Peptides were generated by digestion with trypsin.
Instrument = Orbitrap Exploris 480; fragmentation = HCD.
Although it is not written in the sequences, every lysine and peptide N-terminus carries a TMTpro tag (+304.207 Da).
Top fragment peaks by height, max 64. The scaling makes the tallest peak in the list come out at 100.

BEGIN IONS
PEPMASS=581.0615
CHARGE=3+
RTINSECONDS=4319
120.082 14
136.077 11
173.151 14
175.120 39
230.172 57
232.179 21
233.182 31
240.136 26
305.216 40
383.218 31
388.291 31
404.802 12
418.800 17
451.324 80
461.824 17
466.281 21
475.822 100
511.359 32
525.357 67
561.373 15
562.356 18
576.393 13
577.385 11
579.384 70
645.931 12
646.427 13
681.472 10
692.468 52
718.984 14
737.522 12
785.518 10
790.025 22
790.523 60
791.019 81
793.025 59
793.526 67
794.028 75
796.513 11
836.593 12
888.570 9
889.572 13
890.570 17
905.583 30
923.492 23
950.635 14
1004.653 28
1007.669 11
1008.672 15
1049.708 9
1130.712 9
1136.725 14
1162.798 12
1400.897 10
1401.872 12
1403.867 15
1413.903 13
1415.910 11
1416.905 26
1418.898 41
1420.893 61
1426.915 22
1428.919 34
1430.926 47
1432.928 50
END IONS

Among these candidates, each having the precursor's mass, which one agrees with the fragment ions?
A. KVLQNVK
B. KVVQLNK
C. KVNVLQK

KVNVLQK (C). b and y ion matches: 7 for A, 7 for B and 14 for C.

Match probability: 99%
Peaks accounted for:
b3^2 475.822
y1 451.324
y2 579.384
b4^2 525.357
y3 692.468
cleaved tag 305.216
y5 905.583
y6 1004.653
y2-17 562.356
b2^2 418.800
y2-18 561.373
b3 950.635
b6^2+i 646.427
b6^2 645.931
b1 737.522
b5 1162.798
b2 836.593
b4 1049.708